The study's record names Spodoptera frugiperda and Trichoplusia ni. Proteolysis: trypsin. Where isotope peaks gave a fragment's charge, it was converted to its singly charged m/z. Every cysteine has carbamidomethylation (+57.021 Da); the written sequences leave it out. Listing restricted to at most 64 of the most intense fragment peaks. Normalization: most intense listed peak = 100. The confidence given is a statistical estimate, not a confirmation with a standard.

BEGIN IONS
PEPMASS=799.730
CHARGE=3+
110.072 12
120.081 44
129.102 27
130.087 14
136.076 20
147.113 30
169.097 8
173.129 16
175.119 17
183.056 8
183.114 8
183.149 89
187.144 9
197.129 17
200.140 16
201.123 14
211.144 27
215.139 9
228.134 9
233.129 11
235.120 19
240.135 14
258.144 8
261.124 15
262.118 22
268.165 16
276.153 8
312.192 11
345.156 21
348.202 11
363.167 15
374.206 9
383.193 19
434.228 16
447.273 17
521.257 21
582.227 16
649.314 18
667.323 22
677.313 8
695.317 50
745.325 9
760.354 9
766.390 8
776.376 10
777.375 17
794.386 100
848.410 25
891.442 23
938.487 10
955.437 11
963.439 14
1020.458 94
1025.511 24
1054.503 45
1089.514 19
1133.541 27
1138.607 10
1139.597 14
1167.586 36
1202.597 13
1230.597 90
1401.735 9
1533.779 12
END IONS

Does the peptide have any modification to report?
No, none.

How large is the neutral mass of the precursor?
First m/z − 1.00728, then × 3: 2396.168 Da.

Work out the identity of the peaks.
110.072 immonium H
129.102 y1-H2O+
130.087 y1-NH3+
136.076 immonium Y
147.113 y1+
183.149 internal-LP-CO
197.129 internal-VP
211.144 internal-LP
233.129 internal-PY-CO
235.120 internal-PH
258.144 y2-H2O+
261.124 internal-PY
268.165 internal-PIG
276.153 y2+
348.202 internal-PHL
374.206 internal-PYL
383.193 internal-PIGD
434.228 y4+
447.273 internal-PHLV
521.257 y5+
649.314 y6+
667.323 a6+
677.313 b6-H2O+
695.317 b6+
760.354 y7-NH3+
766.390 b14-H2O++
776.376 b7-H2O+
777.375 y7+
794.386 b7+
848.410 y8+
891.442 b8+
963.439 y9+
1020.458 y10+
1054.503 b9+
1133.541 y11+
1139.597 a10+
1167.586 b10+
1230.597 y12+

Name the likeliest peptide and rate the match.
DTMPHLVPYLPIGDAQQSSAEK [0.99]

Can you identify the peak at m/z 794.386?
You are looking at b7+ at m/z 794.386, which corresponds to the first 7 residues (DTMPHLV), charge 1+.

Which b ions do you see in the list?
b6, b7, b8, b9 and b10.

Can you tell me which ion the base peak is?
The peak at m/z 794.386 comes from b7+, that is, the first 7 residues (DTMPHLV), charge 1+.